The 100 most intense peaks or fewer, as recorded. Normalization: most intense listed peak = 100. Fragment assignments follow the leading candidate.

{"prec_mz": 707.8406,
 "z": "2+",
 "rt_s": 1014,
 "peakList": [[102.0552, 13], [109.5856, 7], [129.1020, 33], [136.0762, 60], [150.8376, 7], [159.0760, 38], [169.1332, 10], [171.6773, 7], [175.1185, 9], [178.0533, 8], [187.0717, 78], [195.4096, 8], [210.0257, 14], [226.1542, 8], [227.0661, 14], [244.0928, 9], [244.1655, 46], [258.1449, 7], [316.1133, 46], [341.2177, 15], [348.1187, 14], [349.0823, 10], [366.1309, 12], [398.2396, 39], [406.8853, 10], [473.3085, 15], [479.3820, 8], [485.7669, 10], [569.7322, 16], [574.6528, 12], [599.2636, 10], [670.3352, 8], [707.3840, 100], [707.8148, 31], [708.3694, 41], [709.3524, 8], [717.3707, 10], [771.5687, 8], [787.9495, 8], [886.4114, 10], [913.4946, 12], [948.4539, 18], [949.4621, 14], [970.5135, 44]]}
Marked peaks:
244.1655 → y2
473.3085 → y4
717.3707 → y6
913.4946 → y8
970.5135 → y9
485.7669 → y9 2+
187.0717 → b2
316.1133 → b3
129.1020 → y1-H2O
226.1542 → y2-H2O
159.0760 → a2
670.3352 → internal PVEDTK
102.0552 → imm E
Putative IDs:
#1 DAEEGPVEDTKPK (prob. 0.99)
Formula: C59H95N15O25
Theoretical neutral mass: 1413.6624 Da
Precursor error: +3.0 ppm
Backbone bonds with an ion: 7 of 12
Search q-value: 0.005
Precursor neutral mass: 1413.667 Da
Order not fixed by the main ion series: D1-A2, P6-V7, E8-D9, T10-K11, P12-K13

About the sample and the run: Organism(s): Mus musculus. Recorded for this sample: material: cardiomyocytes; treatment: biotinylated CHAPIR piRNA pull-down; time: 48 h after transfection; extract: streptavidin bead pull-down, whole gel lane. Cleaved with trypsin. The instrument was Q Exactive.